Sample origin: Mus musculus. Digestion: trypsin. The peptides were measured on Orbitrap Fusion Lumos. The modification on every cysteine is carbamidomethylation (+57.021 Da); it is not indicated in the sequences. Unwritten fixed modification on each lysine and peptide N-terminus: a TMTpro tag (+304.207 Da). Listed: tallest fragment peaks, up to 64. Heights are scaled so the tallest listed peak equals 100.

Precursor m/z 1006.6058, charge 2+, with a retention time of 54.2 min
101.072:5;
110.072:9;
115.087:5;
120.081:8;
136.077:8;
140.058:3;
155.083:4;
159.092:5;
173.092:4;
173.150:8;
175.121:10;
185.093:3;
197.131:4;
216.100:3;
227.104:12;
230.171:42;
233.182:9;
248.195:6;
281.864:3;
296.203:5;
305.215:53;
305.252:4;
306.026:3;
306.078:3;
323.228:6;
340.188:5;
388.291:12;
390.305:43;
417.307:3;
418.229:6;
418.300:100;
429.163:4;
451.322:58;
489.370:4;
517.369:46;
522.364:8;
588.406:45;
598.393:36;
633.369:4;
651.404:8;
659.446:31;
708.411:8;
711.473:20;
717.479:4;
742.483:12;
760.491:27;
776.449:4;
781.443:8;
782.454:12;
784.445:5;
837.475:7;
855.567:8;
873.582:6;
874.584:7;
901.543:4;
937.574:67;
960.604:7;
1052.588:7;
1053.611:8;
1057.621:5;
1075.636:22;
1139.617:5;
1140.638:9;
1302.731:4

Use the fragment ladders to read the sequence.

Precursor record: m/z 1006.6058 | charge 2+ | neutral mass 2011.197 Da.

y ions: C-terminus first, starting mass water plus a proton (19.018):
y1 451.322: +432.304 = K(+304.21)
y2 598.393: +147.071 = F
y3 711.473: +113.080 = L/I
y5 937.574: +226.101 = a mass that would fit E + P
y6 1052.588: +115.014 = D
y7 1139.617: +87.029 = S
Whole peptide (MH+) minus the last y ion: 872.59 = residues not identified by this step

b series, N-terminal residue first, counted from a proton (1.007):
b1 418.300: +417.293 = L/I with the terminal +304.21
b2 517.369: +99.069 = V
b3 588.406: +71.037 = A
b4 659.446: +71.040 = A
b5 760.491: +101.045 = T
b6 873.582: +113.091 = L/I
b7 960.604: +87.022 = S
b8 1075.636: +115.032 = D

Partial sequence: LVAATLSD[226.101]LFK. L is written for L/I.

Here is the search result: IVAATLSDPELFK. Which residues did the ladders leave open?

- PE: calculated 226.095, observed 226.101
Peptide mass: 2011.185 Da (calculated).

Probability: 0.99
Ions assigned:
451.322,y1
598.393,y2
711.473,y3
937.574,y5
1052.588,y6
1139.617,y7
418.300,b1
517.369,b2
588.406,b3
659.446,b4
760.491,b5
873.582,b6
960.604,b7
1075.636,b8
742.483,b5-H2O
855.567,b6-H2O
1057.621,b8-H2O
390.305,a1
489.370,a2
155.083,AT-H2O internal
173.092,AT internal
227.104,PE internal
340.188,PEL internal
429.163,SDPE internal
120.081,Imm-F
305.215,whole tag